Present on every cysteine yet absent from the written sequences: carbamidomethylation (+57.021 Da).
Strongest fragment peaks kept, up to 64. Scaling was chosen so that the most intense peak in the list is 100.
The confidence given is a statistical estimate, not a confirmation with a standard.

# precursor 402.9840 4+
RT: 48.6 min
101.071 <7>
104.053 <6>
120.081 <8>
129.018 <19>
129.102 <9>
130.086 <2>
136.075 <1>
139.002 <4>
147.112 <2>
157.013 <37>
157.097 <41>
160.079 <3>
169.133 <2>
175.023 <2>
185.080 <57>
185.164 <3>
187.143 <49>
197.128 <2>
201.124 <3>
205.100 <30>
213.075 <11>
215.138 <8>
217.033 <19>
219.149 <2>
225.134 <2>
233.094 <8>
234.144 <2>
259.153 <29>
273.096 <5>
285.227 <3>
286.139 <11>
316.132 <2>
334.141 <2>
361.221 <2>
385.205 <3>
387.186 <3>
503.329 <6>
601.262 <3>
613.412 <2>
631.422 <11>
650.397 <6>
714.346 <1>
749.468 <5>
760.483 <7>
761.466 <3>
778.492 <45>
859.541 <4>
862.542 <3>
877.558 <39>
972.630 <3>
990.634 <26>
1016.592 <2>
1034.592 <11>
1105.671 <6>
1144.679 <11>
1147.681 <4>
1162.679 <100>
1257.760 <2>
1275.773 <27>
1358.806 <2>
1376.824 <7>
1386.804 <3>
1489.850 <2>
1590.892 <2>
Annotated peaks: {"y1 +K": 147.112, "y2 +S": 234.144, "y4 +RI": 503.329, "y5 +K": 631.422, "y6 +F": 778.492, "y7 +V": 877.558, "y8 +I": 990.634, "y9 +D": 1105.671, "y10 +G": 1162.679, "y11 +L": 1275.773, "y12 +T": 1376.824, "b2 +TM": 233.094, "b3 +T": 334.141, "y1-H2O": 129.102, "y1-NH3": 130.086, "y5-H2O": 613.412, "y6-H2O": 760.483, "y6-NH3": 761.466, "y7-H2O": 859.541, "y8-H2O": 972.630, "y10-H2O": 1144.679, "y11-H2O": 1257.760, "y12-H2O": 1358.806, "y13-H2O": 1489.850, "b3-H2O": 316.132, "b6-H2O": 601.262, "b7-H2O": 714.346, "a2": 205.100, "int(TL-CO)": 187.143, "int(TL-H2O)": 197.128, "int(IS)": 201.124, "int(TL)": 215.138, "int(LGD)": 286.139, "int(GDIV)": 385.205, "int(TLGD)": 387.186, "imm M": 104.053, "imm F": 120.081}
Sequence: TMTLGDIVFKRISK (confidence 99%)
PTMs: none
Elemental formula: C72H125N19O20S
Theoretical neutral mass: 1607.9069 Da
Precursor mass error: -0.0 ppm
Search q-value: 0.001
Precursor neutral mass: 1607.907 Da

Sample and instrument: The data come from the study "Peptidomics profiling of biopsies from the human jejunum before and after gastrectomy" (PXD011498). The sample derives from Homo sapiens. Conditions of this sample: material: jejunum biopsy tissue; extract: peptides, guanidine HCl homogenate, acetonitrile precipitation, HLB solid phase extraction, reduced and alkylated. No protease was added before measurement. Instrument of acquisition: Q Exactive.